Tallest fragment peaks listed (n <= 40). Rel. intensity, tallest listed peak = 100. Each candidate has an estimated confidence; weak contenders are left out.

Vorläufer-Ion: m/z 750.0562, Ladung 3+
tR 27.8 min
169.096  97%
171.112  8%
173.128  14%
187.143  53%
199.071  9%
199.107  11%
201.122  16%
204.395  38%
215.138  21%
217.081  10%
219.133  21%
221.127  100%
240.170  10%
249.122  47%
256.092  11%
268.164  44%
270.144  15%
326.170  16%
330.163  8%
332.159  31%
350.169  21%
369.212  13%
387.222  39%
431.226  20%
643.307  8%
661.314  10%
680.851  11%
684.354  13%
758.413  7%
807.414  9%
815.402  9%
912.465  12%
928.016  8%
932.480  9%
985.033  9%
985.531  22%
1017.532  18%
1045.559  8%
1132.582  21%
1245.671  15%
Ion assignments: 221.127 -> a2; 169.096 -> PA internal; 187.143 -> LT-CO internal; 249.122 -> b2; 268.164 -> PAV internal; 387.222 -> y4; 332.159 -> b3-H2O; 1132.582 -> b10; 219.133 -> y2; 350.169 -> b3; 215.138 -> LT internal; 431.226 -> b4-H2O; 326.170 -> PEV internal; 201.122 -> y2-H2O; 270.144 -> TPA internal; 1245.671 -> b11; 369.212 -> y4-H2O; 680.851 -> b12++; 199.107 -> TP internal; 217.081 -> SE internal; 661.314 -> b6-H2O; 815.402 -> b15-H2O++; 199.071 -> SE-H2O internal; 807.414 -> b7; 330.163 -> VTE internal; 171.112 -> AV internal
Call: TFTVTEKPEVIDASELTPAVT
Estimated confidence: 90%
Mods: none
Calculated mass: 2247.1522 Da
Error: -2.4 ppm
Matched intensity: 78%
Cleavages seen: 8 of 20
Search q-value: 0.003
From protein: Immunoglobulin G-binding protein G (spg, P06654)
Residues: 277-297
Taxon: Streptococcus sp.
Observed mass: 2247.147 Da
Residues whose order the peaks leave open: T1-F2, V4-K7, P8-V10, A13-T17, P18-A19, V20-T21

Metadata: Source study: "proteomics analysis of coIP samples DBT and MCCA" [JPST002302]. The biological source of the sample is Mus musculus. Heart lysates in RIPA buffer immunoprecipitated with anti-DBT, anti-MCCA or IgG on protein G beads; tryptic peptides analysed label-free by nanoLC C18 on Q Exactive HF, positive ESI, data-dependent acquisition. Sample details: genotype: wild type; treatment: anti-DBT antibody pull-down. Digestion was done with trypsin. Spectra were acquired by HCD fragmentation.